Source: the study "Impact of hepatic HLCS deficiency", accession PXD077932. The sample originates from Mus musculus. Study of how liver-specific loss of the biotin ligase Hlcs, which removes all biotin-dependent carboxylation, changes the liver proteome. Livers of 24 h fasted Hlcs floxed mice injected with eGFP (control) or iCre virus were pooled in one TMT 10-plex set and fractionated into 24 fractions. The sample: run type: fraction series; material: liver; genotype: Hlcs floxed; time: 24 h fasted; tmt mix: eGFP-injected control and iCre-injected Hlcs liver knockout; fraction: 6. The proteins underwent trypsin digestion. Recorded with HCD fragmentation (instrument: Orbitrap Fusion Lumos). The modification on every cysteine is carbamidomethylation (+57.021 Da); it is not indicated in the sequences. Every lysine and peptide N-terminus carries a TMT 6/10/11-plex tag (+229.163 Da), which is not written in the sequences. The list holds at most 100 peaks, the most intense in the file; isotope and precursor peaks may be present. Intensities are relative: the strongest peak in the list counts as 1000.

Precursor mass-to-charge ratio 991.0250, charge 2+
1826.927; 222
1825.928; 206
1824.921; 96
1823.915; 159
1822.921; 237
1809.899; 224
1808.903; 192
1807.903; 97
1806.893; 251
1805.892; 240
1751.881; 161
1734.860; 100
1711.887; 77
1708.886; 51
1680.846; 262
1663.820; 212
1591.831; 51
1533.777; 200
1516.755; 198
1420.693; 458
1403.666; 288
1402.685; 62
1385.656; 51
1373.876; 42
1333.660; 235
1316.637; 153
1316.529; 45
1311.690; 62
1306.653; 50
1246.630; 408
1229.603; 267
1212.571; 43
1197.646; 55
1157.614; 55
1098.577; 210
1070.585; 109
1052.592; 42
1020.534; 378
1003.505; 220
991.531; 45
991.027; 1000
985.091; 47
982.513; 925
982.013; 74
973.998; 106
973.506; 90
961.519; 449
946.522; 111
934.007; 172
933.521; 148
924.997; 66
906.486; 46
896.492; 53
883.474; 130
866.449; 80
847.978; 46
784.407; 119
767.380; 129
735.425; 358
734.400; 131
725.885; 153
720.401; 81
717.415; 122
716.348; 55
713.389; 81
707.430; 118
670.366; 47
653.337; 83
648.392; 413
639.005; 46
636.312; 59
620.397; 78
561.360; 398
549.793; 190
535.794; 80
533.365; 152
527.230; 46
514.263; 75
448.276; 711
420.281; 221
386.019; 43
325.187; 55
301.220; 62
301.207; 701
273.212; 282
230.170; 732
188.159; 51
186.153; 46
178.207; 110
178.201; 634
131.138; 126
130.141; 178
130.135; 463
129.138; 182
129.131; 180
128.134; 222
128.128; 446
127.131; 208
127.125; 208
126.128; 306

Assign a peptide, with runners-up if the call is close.
AFLSSPEHVNRPINGN
Estimated confidence: confident

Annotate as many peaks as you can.
126.128: tag reporter, 127.125: tag reporter, 127.131: tag reporter, 128.128: tag reporter, 128.134: tag reporter, 129.131: tag reporter, 129.138: tag reporter, 130.135: tag reporter, 130.141: tag reporter, 131.138: tag reporter, 230.170: intact tag, 273.212: a1, 301.207: b1, 325.187: internal-PIN, 420.281: a2, 448.276: b2, 514.263: y5, 533.365: a3, 549.793: b8^2, 561.360: b3, 620.397: a4, 648.392: b4, 653.337: y6-NH3, 670.366: y6, 707.430: a5, 717.415: b5-H2O, 725.885: b11-NH3^2, 734.400: b11^2, 735.425: b5, 784.407: y7, 866.449: y8-NH3, 883.474: y8, 896.492: b14^2, 924.997: b15^2, 933.521: a7, 961.519: b7, 982.013: precursor-H2O^2, 982.513: precursor-NH3^2, 991.027: precursor^2, 991.531: precursor^2+i, 1003.505: y9-NH3, 1020.534: y9, 1070.585: a8, 1098.577: b8, 1197.646: b9, 1229.603: y11-NH3, 1246.630: y11, 1311.690: b10, 1316.637: y12-NH3, 1333.660: y12, 1402.685: y13-H2O, 1403.666: y13-NH3, 1420.693: y13, 1516.755: y14-NH3, 1533.777: y14, 1663.820: y15-NH3, 1680.846: y15

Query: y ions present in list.
y5, y6, y7, y8, y9, y11, y12, y13, y14 and y15.

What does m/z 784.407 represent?
m/z 784.407 is identified as y7, representing the last 7 residues (NRPINGN), charge 1+.

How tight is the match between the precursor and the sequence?
A theoretical m/z of 991.0263 puts the error at -1.3 ppm.

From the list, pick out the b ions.
b1, b2, b3, b4, b5, b7, b8, b9, b10, b11, b14 and b15.